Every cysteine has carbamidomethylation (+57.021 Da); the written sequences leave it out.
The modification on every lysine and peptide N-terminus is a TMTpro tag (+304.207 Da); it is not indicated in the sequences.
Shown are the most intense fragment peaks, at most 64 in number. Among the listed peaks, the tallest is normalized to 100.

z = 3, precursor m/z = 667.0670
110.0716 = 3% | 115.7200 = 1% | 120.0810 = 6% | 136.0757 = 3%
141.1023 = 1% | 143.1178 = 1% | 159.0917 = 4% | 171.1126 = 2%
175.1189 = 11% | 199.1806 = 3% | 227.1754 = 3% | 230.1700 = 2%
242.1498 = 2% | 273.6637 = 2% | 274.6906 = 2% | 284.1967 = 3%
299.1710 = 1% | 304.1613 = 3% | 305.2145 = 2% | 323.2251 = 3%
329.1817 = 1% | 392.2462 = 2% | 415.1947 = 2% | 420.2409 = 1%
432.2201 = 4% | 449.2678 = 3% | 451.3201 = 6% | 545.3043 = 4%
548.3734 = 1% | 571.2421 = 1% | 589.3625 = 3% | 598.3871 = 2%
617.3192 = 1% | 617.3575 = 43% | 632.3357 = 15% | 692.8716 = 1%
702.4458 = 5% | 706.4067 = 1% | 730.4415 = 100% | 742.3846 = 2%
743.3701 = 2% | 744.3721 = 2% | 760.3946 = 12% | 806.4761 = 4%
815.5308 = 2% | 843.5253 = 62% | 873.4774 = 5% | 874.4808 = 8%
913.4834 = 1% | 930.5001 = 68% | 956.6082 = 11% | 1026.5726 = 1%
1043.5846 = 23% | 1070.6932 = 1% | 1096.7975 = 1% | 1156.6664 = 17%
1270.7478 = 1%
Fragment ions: {"internal-LG-CO": 143.1178, "internal-LG": 171.1126, "y1": 175.1189, "internal-LI-CO": 199.1806, "internal-LI": 227.1754, "internal-IQ": 242.1498, "internal-ILG": 284.1967, "internal-GIQ": 299.1710, "y2": 304.1613, "cleaved tag": 305.2145, "internal-IQS": 329.1817, "b1": 392.2462, "y3-NH3": 415.1947, "y3": 432.2201, "b2": 449.2678, "y4": 545.3043, "a4": 589.3625, "b4": 617.3575, "y5": 632.3357, "a5": 702.4458, "b5": 730.4415, "y6-H2O": 742.3846, "y6-NH3": 743.3701, "y6": 760.3946, "a6": 815.5308, "b6": 843.5253, "y7": 873.4774, "y8": 930.5001, "b7": 956.6082, "y9": 1043.5846, "y10": 1156.6664}
Peptide matches:
  SGPALIILGIQSLQER | very high, 99%
Modifications: only the fixed ones | Calculated mass: 1998.1798 Da | From protein: Tetratricopeptide repeat protein 37 isoform X1 (TTC37, A0A9F2NQH1) | Taxon: Python bivittatus | Neutral mass: 1998.179 Da | Residues the ladder does not order: P3-A4

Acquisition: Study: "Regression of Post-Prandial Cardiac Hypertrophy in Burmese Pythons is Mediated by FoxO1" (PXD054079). Source organism: Python bivittatus. Sample conditions: material: heart ventricle tissue; mixed: pooled feeding timepoints (TMT multiplex). Proteolytic enzyme: trypsin. Spectrometer: Q Exactive HF-X. Fragment m/z values are singly charged equivalents where a charge could be assigned, and as recorded otherwise.